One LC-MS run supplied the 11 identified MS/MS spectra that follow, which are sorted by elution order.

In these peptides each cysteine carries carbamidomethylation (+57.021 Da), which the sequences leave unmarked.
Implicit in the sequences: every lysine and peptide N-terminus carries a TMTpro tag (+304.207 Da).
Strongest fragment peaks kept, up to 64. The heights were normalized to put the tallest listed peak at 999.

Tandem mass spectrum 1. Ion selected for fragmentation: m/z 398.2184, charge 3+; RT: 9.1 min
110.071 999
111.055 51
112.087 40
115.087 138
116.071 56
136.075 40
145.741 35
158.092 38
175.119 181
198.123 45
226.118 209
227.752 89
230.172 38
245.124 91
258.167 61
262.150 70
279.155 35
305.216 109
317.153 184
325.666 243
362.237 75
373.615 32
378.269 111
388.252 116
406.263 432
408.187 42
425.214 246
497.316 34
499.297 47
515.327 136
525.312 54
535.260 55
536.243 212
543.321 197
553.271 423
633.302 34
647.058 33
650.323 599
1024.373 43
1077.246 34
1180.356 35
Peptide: THPQYSR
Confidence: 99%
Alternative assignments: none
Interpreted peaks: imm H 110.071; imm R-NH3 112.087; imm Y 136.075; y1-NH3 158.092; y1 175.119; PQ-CO internal 198.123; PQ internal 226.118; y2-NH3 245.124; y2 262.150; tag ion 305.216; y5-NH3(2+) 317.153; y5(2+) 325.666; a1 378.269; b1 406.263; y3-NH3 408.187; y3 425.214; a2 515.327; b2-H2O 525.312; y4-H2O 535.260; y4-NH3 536.243; b2 543.321; y4 553.271; y5-NH3 633.302; y5 650.323

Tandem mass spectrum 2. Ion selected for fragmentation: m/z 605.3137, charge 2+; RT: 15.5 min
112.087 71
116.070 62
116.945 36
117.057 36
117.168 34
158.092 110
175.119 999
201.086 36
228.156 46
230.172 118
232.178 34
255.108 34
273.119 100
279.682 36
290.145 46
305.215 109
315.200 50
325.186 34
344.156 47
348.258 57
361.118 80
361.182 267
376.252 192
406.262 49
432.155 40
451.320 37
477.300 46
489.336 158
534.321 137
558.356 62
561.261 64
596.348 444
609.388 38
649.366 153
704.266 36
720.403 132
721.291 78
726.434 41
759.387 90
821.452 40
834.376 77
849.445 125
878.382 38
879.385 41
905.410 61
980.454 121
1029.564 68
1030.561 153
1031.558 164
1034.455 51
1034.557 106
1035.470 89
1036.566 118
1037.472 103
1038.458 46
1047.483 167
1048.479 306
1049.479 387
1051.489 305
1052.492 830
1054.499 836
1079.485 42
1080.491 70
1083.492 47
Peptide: ALCAEADR
Confidence: 99%
Alternative assignments: none
Interpreted peaks: imm R-NH3 112.087; y1-NH3 158.092; y1 175.119; y2-NH3 273.119; y2 290.145; tag ion 305.215; y3-NH3 344.156; a1 348.258; CAE internal 361.118; y3 361.182; b1 376.252; CAEA internal 432.155; b2 489.336; y5 561.261; b3 649.366; y6-NH3 704.266; b4 720.403; y6 721.291; a5 821.452; y7 834.376; b5 849.445

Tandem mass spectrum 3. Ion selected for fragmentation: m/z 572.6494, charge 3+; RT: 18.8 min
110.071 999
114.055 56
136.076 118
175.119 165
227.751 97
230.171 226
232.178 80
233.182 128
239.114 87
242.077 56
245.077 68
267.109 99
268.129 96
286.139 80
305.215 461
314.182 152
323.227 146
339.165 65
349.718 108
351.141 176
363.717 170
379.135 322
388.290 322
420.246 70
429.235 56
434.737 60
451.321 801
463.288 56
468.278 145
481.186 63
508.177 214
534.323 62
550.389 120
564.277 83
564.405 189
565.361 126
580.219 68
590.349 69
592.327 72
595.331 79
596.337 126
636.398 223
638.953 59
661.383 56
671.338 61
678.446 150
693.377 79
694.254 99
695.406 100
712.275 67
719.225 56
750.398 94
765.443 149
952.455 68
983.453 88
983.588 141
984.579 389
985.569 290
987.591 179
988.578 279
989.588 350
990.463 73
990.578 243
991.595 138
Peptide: ASETGSDEAIK
Confidence: 90%
Alternative assignments: none
Interpreted peaks: tag ion 305.215; y1 451.321; b2 463.288; y2 564.405; b3 592.327; b4 693.377; b5 750.398; b7 952.455

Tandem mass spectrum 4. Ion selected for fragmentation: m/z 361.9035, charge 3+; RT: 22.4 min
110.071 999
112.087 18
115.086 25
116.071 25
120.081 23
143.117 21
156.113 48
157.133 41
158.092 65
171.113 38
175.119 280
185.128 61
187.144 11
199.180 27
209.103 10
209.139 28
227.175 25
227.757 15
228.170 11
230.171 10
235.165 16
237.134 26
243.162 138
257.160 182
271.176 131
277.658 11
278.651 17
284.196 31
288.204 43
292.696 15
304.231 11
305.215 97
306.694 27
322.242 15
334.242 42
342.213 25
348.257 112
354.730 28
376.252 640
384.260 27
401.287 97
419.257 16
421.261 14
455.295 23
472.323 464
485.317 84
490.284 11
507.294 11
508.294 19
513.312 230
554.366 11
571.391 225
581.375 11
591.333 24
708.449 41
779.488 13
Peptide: AHVALLR
Confidence: 99%
Alternative assignments: none
Interpreted peaks: imm H 110.071; imm R-NH3 112.087; VA-CO internal 143.117; AL-CO internal 157.133; y1-NH3 158.092; VA internal 171.113; y1 175.119; AL internal 185.128; LL-CO internal 199.180; HV-CO internal 209.139; LL internal 227.175; HV internal 237.134; b2(2+) 257.160; y2-NH3 271.176; VAL internal 284.196; y2 288.204; tag ion 305.215; b3(2+) 306.694; b4(2+) 342.213; a1 348.257; y6(2+) 354.730; b1 376.252; y3-NH3 384.260; y3 401.287; b6(2+) 455.295; y4 472.323; a2 485.317; b2 513.312; y5-NH3 554.366; y5 571.391; y6 708.449

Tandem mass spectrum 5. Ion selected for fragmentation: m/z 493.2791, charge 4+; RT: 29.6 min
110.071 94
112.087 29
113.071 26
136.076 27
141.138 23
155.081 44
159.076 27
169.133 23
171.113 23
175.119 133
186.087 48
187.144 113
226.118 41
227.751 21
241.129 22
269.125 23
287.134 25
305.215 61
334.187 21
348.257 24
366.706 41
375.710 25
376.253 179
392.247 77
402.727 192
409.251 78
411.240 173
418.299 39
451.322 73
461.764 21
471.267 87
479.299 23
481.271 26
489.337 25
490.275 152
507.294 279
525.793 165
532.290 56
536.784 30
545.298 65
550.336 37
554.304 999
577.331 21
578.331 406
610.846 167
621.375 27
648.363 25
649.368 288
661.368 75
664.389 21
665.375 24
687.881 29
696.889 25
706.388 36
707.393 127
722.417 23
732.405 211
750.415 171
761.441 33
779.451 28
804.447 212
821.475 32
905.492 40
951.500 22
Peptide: AMAATLGAGTPPRPQAR
Confidence: 99%
Alternative assignments: none
Interpreted peaks: imm R-NH3 112.087; GT internal 159.076; LG internal 171.113; y1 175.119; GAG internal 186.087; PQ internal 226.118; GAGT internal 287.134; tag ion 305.215; a1 348.257; y15(4+) 366.706; b1 376.253; y7-NH3(2+) 402.727; y7(2+) 411.240; y8(2+) 461.764; y4 471.267; a2 479.299; y9-H2O(2+) 481.271; y9(2+) 490.275; b2 507.294; y10(2+) 525.793; y16(3+) 532.290; y11-H2O(2+) 545.298; a3 550.336; y11(2+) 554.304; b3 578.331; y12(2+) 610.846; a4 621.375; b4 649.368; y13(2+) 661.368; y14-H2O(2+) 687.881; y14(2+) 696.889; y6-NH3 707.393; a5 722.417; y15(2+) 732.405; b5 750.415; y7-NH3 804.447; y7 821.475; y8-NH3 905.492

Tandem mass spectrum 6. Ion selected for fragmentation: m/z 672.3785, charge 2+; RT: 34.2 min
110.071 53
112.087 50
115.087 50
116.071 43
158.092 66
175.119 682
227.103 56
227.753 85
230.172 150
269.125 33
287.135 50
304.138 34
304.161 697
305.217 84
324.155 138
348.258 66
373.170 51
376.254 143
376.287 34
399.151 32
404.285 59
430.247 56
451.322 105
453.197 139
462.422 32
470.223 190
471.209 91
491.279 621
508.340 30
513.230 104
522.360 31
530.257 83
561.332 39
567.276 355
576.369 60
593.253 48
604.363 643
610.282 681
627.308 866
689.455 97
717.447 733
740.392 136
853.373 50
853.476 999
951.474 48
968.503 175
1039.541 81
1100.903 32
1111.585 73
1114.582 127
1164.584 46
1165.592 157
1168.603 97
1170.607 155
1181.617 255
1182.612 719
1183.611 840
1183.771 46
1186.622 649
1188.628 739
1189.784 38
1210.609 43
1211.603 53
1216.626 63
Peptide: ADLLPPEER
Confidence: 99%
Alternative assignments: none
Interpreted peaks: imm R-NH3 112.087; y1-NH3 158.092; y1 175.119; PE internal 227.103; y2-NH3 287.135; y2 304.161; tag ion 305.217; PPE internal 324.155; a1 348.258; b1 376.254; PPEE internal 453.197; b2 491.279; y4-NH3 513.230; y4 530.257; a3 576.369; b3 604.363; y5-NH3 610.282; y5 627.308; a4 689.455; b4 717.447; y6 740.392; y7 853.476; y8-NH3 951.474; y8 968.503

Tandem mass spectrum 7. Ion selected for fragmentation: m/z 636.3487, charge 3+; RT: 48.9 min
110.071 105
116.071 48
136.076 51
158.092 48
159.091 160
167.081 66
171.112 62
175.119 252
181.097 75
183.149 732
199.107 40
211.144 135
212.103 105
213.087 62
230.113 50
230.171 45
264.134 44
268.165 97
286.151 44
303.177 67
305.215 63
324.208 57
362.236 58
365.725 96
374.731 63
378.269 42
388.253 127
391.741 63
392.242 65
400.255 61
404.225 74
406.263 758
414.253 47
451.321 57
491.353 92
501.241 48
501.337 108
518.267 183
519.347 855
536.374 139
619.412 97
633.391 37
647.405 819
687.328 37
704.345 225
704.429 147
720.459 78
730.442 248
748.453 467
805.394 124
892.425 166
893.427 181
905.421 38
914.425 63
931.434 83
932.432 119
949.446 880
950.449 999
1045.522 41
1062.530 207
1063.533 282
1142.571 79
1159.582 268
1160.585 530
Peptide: TIQTPIGSTWNTQR
Confidence: 99%
Alternative assignments: none
Interpreted peaks: y1-NH3 158.092; imm W 159.091; IG internal 171.112; y1 175.119; TP-H2O internal 181.097; PI-CO internal 183.149; TP internal 199.107; PI internal 211.144; QT-H2O internal 212.103; QT internal 230.113; PIG internal 268.165; y2-NH3 286.151; y2 303.177; tag ion 305.215; a1 378.269; y3 404.225; b1 406.263; a2 491.353; y4-NH3 501.241; b2-H2O 501.337; y4 518.267; b2 519.347; a3 619.412; b3 647.405; y5 704.345; a4 720.459; b4-H2O 730.442; b4 748.453; y6 805.394; y7 892.425; y7 13C 893.427; y8-H2O 931.434; y8 949.446; y8 13C 950.449; y9 1062.530; y10 1159.582

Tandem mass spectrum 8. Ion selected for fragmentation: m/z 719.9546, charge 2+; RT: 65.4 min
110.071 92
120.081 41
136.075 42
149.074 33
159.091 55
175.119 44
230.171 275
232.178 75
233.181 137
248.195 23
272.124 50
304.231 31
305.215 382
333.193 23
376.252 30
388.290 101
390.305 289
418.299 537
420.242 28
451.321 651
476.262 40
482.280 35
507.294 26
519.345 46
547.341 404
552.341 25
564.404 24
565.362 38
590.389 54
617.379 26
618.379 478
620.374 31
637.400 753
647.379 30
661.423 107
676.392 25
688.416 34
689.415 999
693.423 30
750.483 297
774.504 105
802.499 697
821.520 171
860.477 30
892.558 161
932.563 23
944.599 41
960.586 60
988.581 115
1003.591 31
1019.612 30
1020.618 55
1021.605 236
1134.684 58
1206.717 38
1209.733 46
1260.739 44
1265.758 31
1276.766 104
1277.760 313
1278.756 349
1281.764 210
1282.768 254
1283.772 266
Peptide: IEAAIWK
Confidence: 90%
Alternative assignments: none
Interpreted peaks: imm W 159.091; EAA internal 272.124; tag ion 305.215; a1 390.305; b1 418.299; y1 451.321; a2 519.345; b2 547.341; a3 590.389; b3 618.379; y2-NH3 620.374; y2 637.400; a4 661.423; b4 689.415; y3 750.483; a5 774.504; b5 802.499; y4 821.520; y5 892.558; a6 960.586; b6 988.581; y6-H2O 1003.591; y6 1021.605

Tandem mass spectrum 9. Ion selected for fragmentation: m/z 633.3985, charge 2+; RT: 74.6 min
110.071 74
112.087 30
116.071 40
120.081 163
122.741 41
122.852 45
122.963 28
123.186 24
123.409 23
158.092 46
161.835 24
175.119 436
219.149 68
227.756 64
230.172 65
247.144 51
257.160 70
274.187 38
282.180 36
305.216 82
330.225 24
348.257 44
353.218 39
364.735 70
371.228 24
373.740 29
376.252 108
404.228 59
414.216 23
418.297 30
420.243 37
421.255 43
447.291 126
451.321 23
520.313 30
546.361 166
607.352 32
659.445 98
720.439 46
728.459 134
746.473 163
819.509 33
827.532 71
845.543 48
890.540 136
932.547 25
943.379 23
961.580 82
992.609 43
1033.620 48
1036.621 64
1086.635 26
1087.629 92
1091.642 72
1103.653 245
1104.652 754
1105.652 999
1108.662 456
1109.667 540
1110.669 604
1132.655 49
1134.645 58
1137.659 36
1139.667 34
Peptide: AAVLSVFVR
Confidence: 99%
Alternative assignments: none
Interpreted peaks: imm R-NH3 112.087; imm F 120.081; y1-NH3 158.092; y1 175.119; y2-NH3 257.160; y2 274.187; tag ion 305.216; a1 348.257; AVLS internal 371.228; b1 376.252; y3-NH3 404.228; y3 421.255; b2 447.291; b3 546.361; y5 607.352; b4 659.445; y6 720.439; b5-H2O 728.459; b5 746.473; y7 819.509; b6-H2O 827.532; b6 845.543; y8 890.540; b7 992.609

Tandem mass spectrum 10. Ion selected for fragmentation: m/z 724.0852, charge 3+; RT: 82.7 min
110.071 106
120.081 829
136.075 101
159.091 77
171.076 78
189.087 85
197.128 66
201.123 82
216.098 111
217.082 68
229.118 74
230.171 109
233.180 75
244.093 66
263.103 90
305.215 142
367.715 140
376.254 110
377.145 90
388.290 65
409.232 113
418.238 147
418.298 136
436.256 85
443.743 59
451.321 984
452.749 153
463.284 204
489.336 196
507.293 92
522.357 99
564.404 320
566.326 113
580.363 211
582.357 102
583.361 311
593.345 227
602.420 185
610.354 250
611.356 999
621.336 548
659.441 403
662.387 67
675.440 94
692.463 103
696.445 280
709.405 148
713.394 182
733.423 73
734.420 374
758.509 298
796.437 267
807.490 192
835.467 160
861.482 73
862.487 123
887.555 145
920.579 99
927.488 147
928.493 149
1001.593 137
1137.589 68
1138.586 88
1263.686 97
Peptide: MANITSSQILDQLK
Confidence: 99%
Alternative assignments: none
Interpreted peaks: tag ion 305.215; b1 436.256; y1 451.321; b2 507.293; y2 564.404; a3 593.345; b3 621.336; y3-NH3 675.440; y3 692.463; b4 734.420; y4 807.490; b5 835.467; y5 920.579; b8 1137.589; b8 13C 1138.586

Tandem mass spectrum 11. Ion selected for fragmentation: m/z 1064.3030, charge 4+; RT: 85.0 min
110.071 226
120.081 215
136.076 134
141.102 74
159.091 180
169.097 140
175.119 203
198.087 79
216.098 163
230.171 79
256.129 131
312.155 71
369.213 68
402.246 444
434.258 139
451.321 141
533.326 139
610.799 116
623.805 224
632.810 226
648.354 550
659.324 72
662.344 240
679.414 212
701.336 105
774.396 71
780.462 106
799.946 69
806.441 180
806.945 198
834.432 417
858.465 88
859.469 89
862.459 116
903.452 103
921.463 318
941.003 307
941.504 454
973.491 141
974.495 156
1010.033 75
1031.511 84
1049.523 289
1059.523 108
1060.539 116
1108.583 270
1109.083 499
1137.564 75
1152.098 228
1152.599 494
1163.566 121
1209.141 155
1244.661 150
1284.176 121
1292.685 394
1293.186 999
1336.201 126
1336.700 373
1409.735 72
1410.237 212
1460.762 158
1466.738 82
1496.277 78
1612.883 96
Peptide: EVDWSQNTATFSPAISPTHPGEGLVLRPLCTADLNR
Confidence: 90%
Alternative assignments: none
Interpreted peaks: imm H 110.071; imm F 120.081; PA-CO internal 141.102; imm W 159.091; PA internal 169.097; y1 175.119; SQ-H2O internal 198.087; SQ internal 216.098; SPA internal 256.129; SPAI internal 369.213; y3 402.246; b1 434.258; b2 533.326; b3 648.354; a4 806.441; b4 834.432; b5-H2O 903.452; b5 921.463; y17(2+) 941.003; y17(2+) 13C 941.504; b6-H2O 1031.511; b6 1049.523; y9 1059.523; y20(2+) 1108.583; y20(2+) 13C 1109.083; y21(2+) 1152.098; y21(2+) 13C 1152.599; b7 1163.566; y24-NH3(2+) 1284.176; y24(2+) 1292.685; y24(2+) 13C 1293.186; y25(2+) 1336.201; y25(2+) 13C 1336.700; y26(2+) 1409.735; y26(2+) 13C 1410.237
Probable co-eluting peptide: NENPVDYTVQIPPSTTYAITPMK, charge 3, m/z 1063.24; its peaks: y1 451.321; b3 662.344; y3 679.414; y4 780.462; b5 858.465; b6 973.491

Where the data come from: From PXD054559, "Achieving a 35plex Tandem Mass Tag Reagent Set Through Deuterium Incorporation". The sample analysed here came from Homo sapiens. The sample: material: cells. Proteins were proteolysed with trypsin. Fragmentation method: HCD.